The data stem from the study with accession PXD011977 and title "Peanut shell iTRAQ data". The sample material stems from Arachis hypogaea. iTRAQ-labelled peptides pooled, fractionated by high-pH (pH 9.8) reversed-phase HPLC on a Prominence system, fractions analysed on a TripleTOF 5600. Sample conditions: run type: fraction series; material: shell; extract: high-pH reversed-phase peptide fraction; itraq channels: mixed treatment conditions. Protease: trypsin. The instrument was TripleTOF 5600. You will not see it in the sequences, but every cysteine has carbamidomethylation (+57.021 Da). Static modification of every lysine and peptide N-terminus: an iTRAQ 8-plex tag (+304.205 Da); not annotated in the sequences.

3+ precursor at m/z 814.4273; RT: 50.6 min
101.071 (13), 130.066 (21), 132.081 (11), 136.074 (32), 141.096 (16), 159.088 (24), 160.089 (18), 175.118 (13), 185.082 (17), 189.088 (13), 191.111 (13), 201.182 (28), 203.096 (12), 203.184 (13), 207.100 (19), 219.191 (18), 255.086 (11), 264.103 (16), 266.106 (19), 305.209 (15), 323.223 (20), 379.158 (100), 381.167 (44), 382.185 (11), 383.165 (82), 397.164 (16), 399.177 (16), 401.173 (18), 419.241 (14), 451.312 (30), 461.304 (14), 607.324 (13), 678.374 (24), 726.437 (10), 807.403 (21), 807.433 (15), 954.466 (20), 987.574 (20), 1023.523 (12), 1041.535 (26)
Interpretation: SSGAAEFSWNIFNFQK (confident, 99%)
Modified residues: only the fixed ones
Precursor error: -1.5 ppm
Bond coverage: 8 of 15
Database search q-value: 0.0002
Measured neutral mass: 2440.260 Da
Order taken from the database: S1-A4, W9-I11, F12-N13, F14-Q15
Ions assigned: [(101.071, "Imm-Q"), (159.088, "Imm-W"), (305.209, "whole tag"), (451.312, "y1+"), (607.324, "b4+"), (678.374, "b5+"), (726.437, "y3+"), (807.403, "b6+"), (954.466, "b7+"), (987.574, "y5+"), (1023.523, "b8-H2O+"), (1041.535, "b8+")]